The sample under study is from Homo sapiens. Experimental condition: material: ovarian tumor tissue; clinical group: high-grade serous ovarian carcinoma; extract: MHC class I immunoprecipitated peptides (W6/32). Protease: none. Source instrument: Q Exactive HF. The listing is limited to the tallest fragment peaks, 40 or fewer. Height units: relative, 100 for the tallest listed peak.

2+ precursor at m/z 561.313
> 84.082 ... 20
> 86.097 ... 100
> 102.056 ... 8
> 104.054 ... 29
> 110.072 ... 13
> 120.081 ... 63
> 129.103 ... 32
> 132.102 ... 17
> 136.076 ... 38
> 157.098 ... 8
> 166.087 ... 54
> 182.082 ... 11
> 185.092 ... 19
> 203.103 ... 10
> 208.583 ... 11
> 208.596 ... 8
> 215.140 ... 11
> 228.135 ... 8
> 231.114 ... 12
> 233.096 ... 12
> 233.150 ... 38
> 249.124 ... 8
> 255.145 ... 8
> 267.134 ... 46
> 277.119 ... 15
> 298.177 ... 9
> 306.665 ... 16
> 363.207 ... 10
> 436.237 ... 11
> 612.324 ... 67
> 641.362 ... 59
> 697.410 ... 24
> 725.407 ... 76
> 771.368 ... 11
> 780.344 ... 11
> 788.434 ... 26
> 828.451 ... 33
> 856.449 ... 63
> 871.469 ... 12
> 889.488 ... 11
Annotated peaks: {"84.082": "immonium K-17", "86.097": "immonium L/I", "120.081": "immonium F", "132.102": "y1", "157.098": "a2", "185.092": "b2", "215.140": "y2-18", "233.150": "y2", "436.237": "b9-18^2+", "641.362": "b7", "788.434": "b8", "871.469": "b9-18", "889.488": "b9"}
Interpretation: SPKATGVFTTL
Match probability: 99%
Mods: none
Share of listed intensity explained: 38%
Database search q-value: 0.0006
Observed mass: 1120.611 Da